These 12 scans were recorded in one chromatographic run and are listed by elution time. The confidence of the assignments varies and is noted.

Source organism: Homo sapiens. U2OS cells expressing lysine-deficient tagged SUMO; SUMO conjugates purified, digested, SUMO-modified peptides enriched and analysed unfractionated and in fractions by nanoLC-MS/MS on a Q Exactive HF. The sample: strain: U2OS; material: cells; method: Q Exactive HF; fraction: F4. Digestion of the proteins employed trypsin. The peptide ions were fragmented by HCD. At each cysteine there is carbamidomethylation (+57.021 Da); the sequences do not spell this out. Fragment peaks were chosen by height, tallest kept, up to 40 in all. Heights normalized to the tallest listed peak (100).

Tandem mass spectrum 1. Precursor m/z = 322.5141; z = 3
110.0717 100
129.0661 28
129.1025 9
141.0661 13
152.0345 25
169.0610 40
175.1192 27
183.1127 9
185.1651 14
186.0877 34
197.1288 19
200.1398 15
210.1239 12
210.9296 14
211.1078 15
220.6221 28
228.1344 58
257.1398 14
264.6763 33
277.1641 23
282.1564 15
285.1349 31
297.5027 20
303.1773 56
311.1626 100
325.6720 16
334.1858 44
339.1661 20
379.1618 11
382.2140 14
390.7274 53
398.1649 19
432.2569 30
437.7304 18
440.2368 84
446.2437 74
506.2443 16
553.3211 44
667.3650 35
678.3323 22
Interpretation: GQLNLHQR
Probability: 99%
Labelled peaks:
110.0717 100 imm(H)
129.0661 28 ?
129.1025 9 ?
141.0661 13 ?
152.0345 25 ?
169.0610 40 b_2-NH3+
175.1192 27 y_1+
183.1127 9 ?
185.1651 14 ?
186.0877 34 b_2+
197.1288 19 ?
200.1398 15 internal-LN-CO
210.1239 12 ?
210.9296 14 ?
211.1078 15 ?
220.6221 28 y_3++
228.1344 58 internal-LN
257.1398 14 ?
264.6763 33 ?
277.1641 23 y_4++
282.1564 15 ?
285.1349 31 ?
297.5027 20 ?
303.1773 56 y_2+
311.1626 100 ?
325.6720 16 y_5-NH3++
334.1858 44 y_5++
339.1661 20 ?
379.1618 11 ?
382.2140 14 y_6-NH3++
390.7274 53 y_6++
398.1649 19 ?
432.2569 30 ?
437.7304 18 ?
440.2368 84 y_3+
446.2437 74 y_7-NH3++
506.2443 16 ?
553.3211 44 y_4+
667.3650 35 y_5+
678.3323 22 ?

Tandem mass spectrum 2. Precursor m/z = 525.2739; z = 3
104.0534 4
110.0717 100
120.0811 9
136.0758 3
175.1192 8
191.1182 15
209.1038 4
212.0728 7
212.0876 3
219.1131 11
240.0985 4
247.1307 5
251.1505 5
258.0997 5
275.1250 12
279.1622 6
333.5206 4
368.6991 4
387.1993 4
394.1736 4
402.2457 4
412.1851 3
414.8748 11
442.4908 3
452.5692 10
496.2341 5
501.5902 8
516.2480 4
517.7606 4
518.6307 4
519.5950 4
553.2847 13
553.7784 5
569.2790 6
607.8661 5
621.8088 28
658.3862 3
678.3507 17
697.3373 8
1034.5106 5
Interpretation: AFIHASHLQEHQR
Probability: 99%
Labelled peaks:
104.0534 4 ?
110.0717 100 imm(H)
120.0811 9 imm(F)
136.0758 3 ?
175.1192 8 y_1+
191.1182 15 a_2+
209.1038 4 internal-HA
212.0728 7 ?
212.0876 3 ?
219.1131 11 b_2+
240.0985 4 ?
247.1307 5 ?
251.1505 5 internal-IH
258.0997 5 ?
275.1250 12 ?
279.1622 6 ?
333.5206 4 ?
368.6991 4 ?
387.1993 4 ?
394.1736 4 ?
402.2457 4 ?
412.1851 3 ?
414.8748 11 y_10+++
442.4908 3 ?
452.5692 10 y_11+++
496.2341 5 ?
501.5902 8 y_12+++
516.2480 4 ?
517.7606 4 y_8++
518.6307 4 ?
519.5950 4 prec-NH3+++
553.2847 13 y_9++
553.7784 5 ?
569.2790 6 y_4+
607.8661 5 ?
621.8088 28 y_10++
658.3862 3 ?
678.3507 17 y_11++
697.3373 8 y_5+
1034.5106 5 y_8+

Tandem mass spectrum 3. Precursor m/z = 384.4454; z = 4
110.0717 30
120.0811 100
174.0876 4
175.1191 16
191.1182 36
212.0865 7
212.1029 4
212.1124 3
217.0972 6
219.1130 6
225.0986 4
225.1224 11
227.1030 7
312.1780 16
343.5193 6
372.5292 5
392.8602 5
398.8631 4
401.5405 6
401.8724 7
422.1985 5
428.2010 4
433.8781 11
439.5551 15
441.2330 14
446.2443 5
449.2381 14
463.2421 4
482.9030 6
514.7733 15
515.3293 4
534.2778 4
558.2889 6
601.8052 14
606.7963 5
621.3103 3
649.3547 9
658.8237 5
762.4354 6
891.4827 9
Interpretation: AFNSSHELSIHHR
Probability: 99%
Labelled peaks:
110.0717 30 imm(H)
120.0811 100 imm(F)
174.0876 4 ?
175.1191 16 y_1+
191.1182 36 a_2+
212.0865 7 ?
212.1029 4 ?
212.1124 3 ?
217.0972 6 ?
219.1130 6 b_2+
225.0986 4 internal-SH
225.1224 11 y_3++
227.1030 7 ?
312.1780 16 y_2+
343.5193 6 y_8+++
372.5292 5 y_9+++
392.8602 5 ?
398.8631 4 ?
401.5405 6 y_10+++
401.8724 7 y_10+++ 13C
422.1985 5 ?
428.2010 4 ?
433.8781 11 ?
439.5551 15 y_11+++
441.2330 14 ?
446.2443 5 y_7++
449.2381 14 y_3+
463.2421 4 ?
482.9030 6 ?
514.7733 15 y_8++
515.3293 4 ?
534.2778 4 ?
558.2889 6 y_9++
601.8052 14 y_10++
606.7963 5 ?
621.3103 3 ?
649.3547 9 y_5+
658.8237 5 y_11++
762.4354 6 y_6+
891.4827 9 y_7+

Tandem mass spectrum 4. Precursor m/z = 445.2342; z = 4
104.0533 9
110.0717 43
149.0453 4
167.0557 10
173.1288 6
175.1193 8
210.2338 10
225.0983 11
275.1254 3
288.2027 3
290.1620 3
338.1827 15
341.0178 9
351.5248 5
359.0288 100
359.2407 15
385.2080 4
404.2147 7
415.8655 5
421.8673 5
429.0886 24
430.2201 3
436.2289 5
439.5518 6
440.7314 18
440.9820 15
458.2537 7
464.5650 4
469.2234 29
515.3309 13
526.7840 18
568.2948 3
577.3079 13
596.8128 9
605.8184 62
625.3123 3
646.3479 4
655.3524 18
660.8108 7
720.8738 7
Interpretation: HSLMVGTHREDGVALR
Probability: 99%
Labelled peaks:
104.0533 9 imm(M)
110.0717 43 imm(H)
149.0453 4 ?
167.0557 10 ?
173.1288 6 ?
175.1193 8 y_1+
210.2338 10 ?
225.0983 11 b_2+
275.1254 3 ?
288.2027 3 y_2+
290.1620 3 ?
338.1827 15 b_3+
341.0178 9 ?
351.5248 5 y_9+++
359.0288 100 ?
359.2407 15 y_3+
385.2080 4 y_10+++
404.2147 7 y_11+++
415.8655 5 ?
421.8673 5 b_11+++
429.0886 24 ?
430.2201 3 ?
436.2289 5 ?
439.5518 6 ?
440.7314 18 prec-H2O++++
440.9820 15 prec-NH3++++
458.2537 7 y_8++
464.5650 4 ?
469.2234 29 b_4+
515.3309 13 y_5+
526.7840 18 y_9++
568.2948 3 b_5+
577.3079 13 y_10++
596.8128 9 y_11-H2O++
605.8184 62 y_11++
625.3123 3 b_6+
646.3479 4 y_12-H2O++
655.3524 18 y_12++
660.8108 7 b_12++
720.8738 7 y_13++

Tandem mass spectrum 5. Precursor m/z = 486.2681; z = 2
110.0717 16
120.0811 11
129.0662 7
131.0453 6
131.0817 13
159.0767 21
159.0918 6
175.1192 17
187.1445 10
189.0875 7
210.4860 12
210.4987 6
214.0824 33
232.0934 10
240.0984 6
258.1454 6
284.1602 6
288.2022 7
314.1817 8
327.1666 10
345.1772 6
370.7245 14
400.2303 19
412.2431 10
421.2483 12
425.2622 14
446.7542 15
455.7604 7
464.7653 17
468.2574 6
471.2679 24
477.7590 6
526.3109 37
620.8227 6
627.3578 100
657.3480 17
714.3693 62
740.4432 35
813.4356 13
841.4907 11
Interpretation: [Carbamyl]-STLTTHLR
Probability: 99%
Labelled peaks:
110.0717 16 imm(H)
120.0811 11 ?
129.0662 7 ?
131.0453 6 b_1+
131.0817 13 ?
159.0767 21 ?
159.0918 6 ?
175.1192 17 y_1+
187.1445 10 ?
189.0875 7 ?
210.4860 12 ?
210.4987 6 ?
214.0824 33 b_2-H2O+
232.0934 10 b_2+
240.0984 6 ?
258.1454 6 ?
284.1602 6 ?
288.2022 7 y_2+
314.1817 8 y_5++
327.1666 10 b_3-H2O+
345.1772 6 b_3+
370.7245 14 y_6++
400.2303 19 ?
412.2431 10 y_7-H2O++
421.2483 12 y_7++
425.2622 14 y_3+
446.7542 15 ?
455.7604 7 ?
464.7653 17 ?
468.2574 6 ?
471.2679 24 ?
477.7590 6 prec-NH3++
526.3109 37 y_4+
620.8227 6 ?
627.3578 100 y_5+
657.3480 17 ?
714.3693 62 ?
740.4432 35 y_6+
813.4356 13 ?
841.4907 11 y_7+

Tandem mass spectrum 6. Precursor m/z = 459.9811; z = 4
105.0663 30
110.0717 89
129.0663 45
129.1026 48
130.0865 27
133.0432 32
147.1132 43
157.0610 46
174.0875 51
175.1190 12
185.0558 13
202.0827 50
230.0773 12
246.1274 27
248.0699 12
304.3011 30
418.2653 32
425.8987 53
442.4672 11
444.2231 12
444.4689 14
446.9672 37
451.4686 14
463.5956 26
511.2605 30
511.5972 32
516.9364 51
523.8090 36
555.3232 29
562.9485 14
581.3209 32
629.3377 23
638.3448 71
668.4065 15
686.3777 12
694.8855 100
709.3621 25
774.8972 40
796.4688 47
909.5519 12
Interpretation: NSSCLNDHIQIHTGIK
Probability: 99%
Labelled peaks:
105.0663 30 ?
110.0717 89 imm(H)
129.0663 45 ?
129.1026 48 y_1-H2O+
130.0865 27 y_1-NH3+
133.0432 32 imm(C(cam))
147.1132 43 y_1+
157.0610 46 ?
174.0875 51 a_2+
175.1190 12 ?
185.0558 13 b_2-NH3+
202.0827 50 b_2+
230.0773 12 internal-ND
246.1274 27 ?
248.0699 12 internal-SC
304.3011 30 ?
418.2653 32 y_4+
425.8987 53 y_11+++
442.4672 11 ?
444.2231 12 ?
444.4689 14 ?
446.9672 37 ?
451.4686 14 ?
463.5956 26 y_12+++
511.2605 30 ?
511.5972 32 ?
516.9364 51 y_13+++
523.8090 36 y_9++
555.3232 29 y_5+
562.9485 14 ?
581.3209 32 y_10++
629.3377 23 y_11-H2O++
638.3448 71 y_11++
668.4065 15 y_6+
686.3777 12 y_12-NH3++
694.8855 100 y_12++
709.3621 25 ?
774.8972 40 y_13++
796.4688 47 y_7+
909.5519 12 y_8+

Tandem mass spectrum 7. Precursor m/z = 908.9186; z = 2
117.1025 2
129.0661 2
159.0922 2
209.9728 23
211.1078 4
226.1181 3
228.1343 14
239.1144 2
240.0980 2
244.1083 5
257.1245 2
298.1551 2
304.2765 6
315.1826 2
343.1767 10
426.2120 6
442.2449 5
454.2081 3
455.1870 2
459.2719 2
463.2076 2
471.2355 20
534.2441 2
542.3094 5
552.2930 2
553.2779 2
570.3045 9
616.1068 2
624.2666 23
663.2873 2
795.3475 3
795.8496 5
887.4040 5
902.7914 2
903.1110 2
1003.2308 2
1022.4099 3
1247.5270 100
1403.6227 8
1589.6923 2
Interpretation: VQWGVPQCAQEAACGR
Probability: 99%
Labelled peaks:
117.1025 2 ?
129.0661 2 ?
159.0922 2 imm(W)
209.9728 23 ?
211.1078 4 b_2-NH3+
226.1181 3 internal-PQ
228.1343 14 b_2+
239.1144 2 ?
240.0980 2 ?
244.1083 5 internal-WG
257.1245 2 ?
298.1551 2 ?
304.2765 6 ?
315.1826 2 ?
343.1767 10 internal-WGV
426.2120 6 ?
442.2449 5 ?
454.2081 3 b_4-NH3+
455.1870 2 ?
459.2719 2 ?
463.2076 2 y_4+
471.2355 20 b_4+
534.2441 2 y_5+
542.3094 5 a_5+
552.2930 2 b_5-H2O+
553.2779 2 b_5-NH3+
570.3045 9 b_5+
616.1068 2 ?
624.2666 23 y_11++
663.2873 2 y_6+
795.3475 3 y_14++
795.8496 5 y_14++ 13C
887.4040 5 ?
902.7914 2 ?
903.1110 2 ?
1003.2308 2 ?
1022.4099 3 y_9+
1247.5270 100 y_11+
1403.6227 8 y_13+
1589.6923 2 y_14+

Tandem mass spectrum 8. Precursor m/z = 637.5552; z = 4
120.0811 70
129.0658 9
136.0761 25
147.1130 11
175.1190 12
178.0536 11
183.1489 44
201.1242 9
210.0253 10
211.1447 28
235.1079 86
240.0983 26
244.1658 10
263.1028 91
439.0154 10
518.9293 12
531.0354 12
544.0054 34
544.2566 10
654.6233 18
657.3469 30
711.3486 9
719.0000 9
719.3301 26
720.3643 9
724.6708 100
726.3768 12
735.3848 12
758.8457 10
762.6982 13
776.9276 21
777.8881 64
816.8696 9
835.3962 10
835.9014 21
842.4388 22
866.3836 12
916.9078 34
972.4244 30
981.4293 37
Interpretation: DFLPLETTNN[Deamidated]NNNHHQPGAWAR
Probability: 20%
Lower-ranked matches: DFLPLETTNNNNN[Deamidated]HHQPGAWAR, probability 20%; DFLPLETTNNN[Deamidated]NNHHQPGAWAR, probability 15%; DFLPLETTNNNN[Deamidated]NHHQPGAWAR, probability 15%; other, probability 30%
Localization is not certain.
Labelled peaks for the first candidate:
120.0811 70 imm(F)
129.0658 9 internal-GA
136.0761 25 ?
147.1130 11 ?
175.1190 12 y_1+
178.0536 11 ?
183.1489 44 internal-LP-CO
201.1242 9 ?
210.0253 10 ?
211.1447 28 internal-LP
235.1079 86 a_2+
240.0983 26 ?
244.1658 10 ?
263.1028 91 b_2+
439.0154 10 ?
518.9293 12 ?
531.0354 12 ?
544.0054 34 ?
544.2566 10 ?
654.6233 18 y_17+++
657.3469 30 y_6+
711.3486 9 ?
719.0000 9 ?
719.3301 26 ?
720.3643 9 ?
724.6708 100 y_19+++
726.3768 12 ?
735.3848 12 ?
758.8457 10 y_13++
762.6982 13 ?
776.9276 21 ?
777.8881 64 ?
816.8696 9 ?
835.3962 10 ?
835.9014 21 ?
842.4388 22 ?
866.3836 12 y_15++
916.9078 34 y_16++
972.4244 30 y_17-H2O++
981.4293 37 y_17++

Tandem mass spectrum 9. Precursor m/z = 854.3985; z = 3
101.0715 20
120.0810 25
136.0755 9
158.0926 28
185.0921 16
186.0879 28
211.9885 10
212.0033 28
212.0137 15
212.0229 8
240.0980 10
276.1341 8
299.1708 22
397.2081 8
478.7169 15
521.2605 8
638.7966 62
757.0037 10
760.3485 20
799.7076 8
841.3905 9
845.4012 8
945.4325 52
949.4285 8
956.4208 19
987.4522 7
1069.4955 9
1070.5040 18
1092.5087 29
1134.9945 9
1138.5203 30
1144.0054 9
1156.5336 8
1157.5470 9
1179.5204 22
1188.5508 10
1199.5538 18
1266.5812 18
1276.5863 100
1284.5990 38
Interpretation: NAINYHQDLSQPSFGQSFEYSK picked at isotope +1
Probability: 90%
Labelled peaks:
101.0715 20 imm(Q)
120.0810 25 imm(F)
136.0755 9 imm(Y)
158.0926 28 a_2+
185.0921 16 internal-PS
186.0879 28 b_2+
211.9885 10 ?
212.0033 28 ?
212.0137 15 ?
212.0229 8 ?
240.0980 10 ?
276.1341 8 ?
299.1708 22 b_3+
397.2081 8 y_3+
478.7169 15 b_8++
521.2605 8 ?
638.7966 62 y_11++
757.0037 10 ?
760.3485 20 y_6+
799.7076 8 ?
841.3905 9 b_7+
845.4012 8 ?
945.4325 52 y_8+
949.4285 8 ?
956.4208 19 b_8+
987.4522 7 ?
1069.4955 9 b_9+
1070.5040 18 b_9+ 13C
1092.5087 29 y_9+
1134.9945 9 ?
1138.5203 30 b_10-H2O+
1144.0054 9 ?
1156.5336 8 b_10+
1157.5470 9 b_10+ 13C
1179.5204 22 y_10+
1188.5508 10 ?
1199.5538 18 ?
1266.5812 18 b_11-H2O+
1276.5863 100 y_11+
1284.5990 38 b_11+

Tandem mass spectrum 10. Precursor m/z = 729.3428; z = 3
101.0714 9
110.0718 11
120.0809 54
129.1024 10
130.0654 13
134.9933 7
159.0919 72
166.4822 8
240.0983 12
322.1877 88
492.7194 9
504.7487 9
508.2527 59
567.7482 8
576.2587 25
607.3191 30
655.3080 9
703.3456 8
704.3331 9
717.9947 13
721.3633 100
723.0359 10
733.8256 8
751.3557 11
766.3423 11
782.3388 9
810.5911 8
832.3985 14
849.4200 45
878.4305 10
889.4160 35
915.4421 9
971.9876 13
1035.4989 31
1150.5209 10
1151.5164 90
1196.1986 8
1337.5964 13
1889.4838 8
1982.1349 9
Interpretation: IGFRNDAN[Deamidated]FDWQNVADFR
Probability: 75%
Lower-ranked matches: IGFRN[Deamidated]DANFDWQNVADFR, probability 20%
Localization is not certain.
Labelled peaks for the first candidate:
101.0714 9 imm(Q)
110.0718 11 ?
120.0809 54 imm(F)
129.1024 10 ?
130.0654 13 ?
134.9933 7 ?
159.0919 72 imm(W)
166.4822 8 ?
240.0983 12 ?
322.1877 88 y_2+
492.7194 9 ?
504.7487 9 ?
508.2527 59 y_4+
567.7482 8 b_10-NH3++
576.2587 25 b_10++
607.3191 30 y_5+
655.3080 9 ?
703.3456 8 b_6+
704.3331 9 y_6-NH3+
717.9947 13 ?
721.3633 100 y_6+
723.0359 10 ?
733.8256 8 y_12-NH3++
751.3557 11 ?
766.3423 11 ?
782.3388 9 ?
810.5911 8 ?
832.3985 14 y_7-NH3+
849.4200 45 y_7+
878.4305 10 ?
889.4160 35 b_8+
915.4421 9 ?
971.9876 13 ?
1035.4989 31 y_8+
1150.5209 10 y_9+
1151.5164 90 b_10+
1196.1986 8 ?
1337.5964 13 b_11+
1889.4838 8 ?
1982.1349 9 ?

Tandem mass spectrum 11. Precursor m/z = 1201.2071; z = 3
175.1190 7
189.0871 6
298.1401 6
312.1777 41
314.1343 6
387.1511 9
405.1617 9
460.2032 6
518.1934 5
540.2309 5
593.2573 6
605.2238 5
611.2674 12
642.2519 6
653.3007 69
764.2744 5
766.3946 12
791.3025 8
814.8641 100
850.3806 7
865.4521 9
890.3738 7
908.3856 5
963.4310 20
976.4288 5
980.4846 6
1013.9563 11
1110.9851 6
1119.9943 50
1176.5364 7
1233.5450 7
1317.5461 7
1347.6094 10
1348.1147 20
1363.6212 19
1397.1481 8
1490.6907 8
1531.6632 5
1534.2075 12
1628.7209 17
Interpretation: TSSEMSWVDLNIPDTPEAPPCYMDVIPEDHR
Probability: 99%
Labelled peaks:
175.1190 7 y_1+
189.0871 6 b_2+
298.1401 6 internal-PEA
312.1777 41 y_2+
314.1343 6 internal-PDT
387.1511 9 b_4-H2O+
405.1617 9 b_4+
460.2032 6 ?
518.1934 5 b_5-H2O+
540.2309 5 internal-PDTPE
593.2573 6 ?
605.2238 5 b_6-H2O+
611.2674 12 internal-PDTPEA
642.2519 6 ?
653.3007 69 y_5+
764.2744 5 internal-PPCYMD
766.3946 12 ?
791.3025 8 b_7-H2O+
814.8641 100 y_13++
850.3806 7 y_14++
865.4521 9 y_7+
890.3738 7 b_8-H2O+
908.3856 5 b_8+
963.4310 20 y_16++
976.4288 5 ?
980.4846 6 y_8+
1013.9563 11 y_17++
1110.9851 6 y_19-H2O++
1119.9943 50 y_19++
1176.5364 7 y_20++
1233.5450 7 ?
1317.5461 7 ?
1347.6094 10 y_23++
1348.1147 20 y_23++ 13C
1363.6212 19 b_12+
1397.1481 8 y_24++
1490.6907 8 ?
1531.6632 5 y_12+
1534.2075 12 ?
1628.7209 17 y_13+

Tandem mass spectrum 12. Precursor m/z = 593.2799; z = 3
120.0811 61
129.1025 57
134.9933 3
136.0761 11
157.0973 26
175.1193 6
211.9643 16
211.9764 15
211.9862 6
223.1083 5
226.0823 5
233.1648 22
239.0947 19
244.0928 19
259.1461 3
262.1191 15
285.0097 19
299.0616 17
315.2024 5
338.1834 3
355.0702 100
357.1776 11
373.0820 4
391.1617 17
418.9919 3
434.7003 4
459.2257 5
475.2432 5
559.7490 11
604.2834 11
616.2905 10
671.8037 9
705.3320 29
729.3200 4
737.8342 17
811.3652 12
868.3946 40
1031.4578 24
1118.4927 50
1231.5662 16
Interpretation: [Carbamyl]-LFNELSYYTEHYR
Probability: 99%
Labelled peaks:
120.0811 61 imm(F)
129.1025 57 a_1+
134.9933 3 ?
136.0761 11 imm(Y)
157.0973 26 b_1+
175.1193 6 y_1+
211.9643 16 ?
211.9764 15 ?
211.9862 6 ?
223.1083 5 ?
226.0823 5 internal-NE-H2O
233.1648 22 ?
239.0947 19 ?
244.0928 19 internal-NE
259.1461 3 ?
262.1191 15 internal-FN
285.0097 19 ?
299.0616 17 ?
315.2024 5 ?
338.1834 3 y_2+
355.0702 100 ?
357.1776 11 internal-NEL
373.0820 4 ?
391.1617 17 internal-FNE
418.9919 3 ?
434.7003 4 y_6++
459.2257 5 ?
475.2432 5 y_3+
559.7490 11 y_8++
604.2834 11 y_4+
616.2905 10 y_9++
671.8037 9 y_10-H2O++
705.3320 29 y_5+
729.3200 4 y_11-NH3++
737.8342 17 y_11++
811.3652 12 y_12++
868.3946 40 y_6+
1031.4578 24 y_7+
1118.4927 50 y_8+
1231.5662 16 y_9+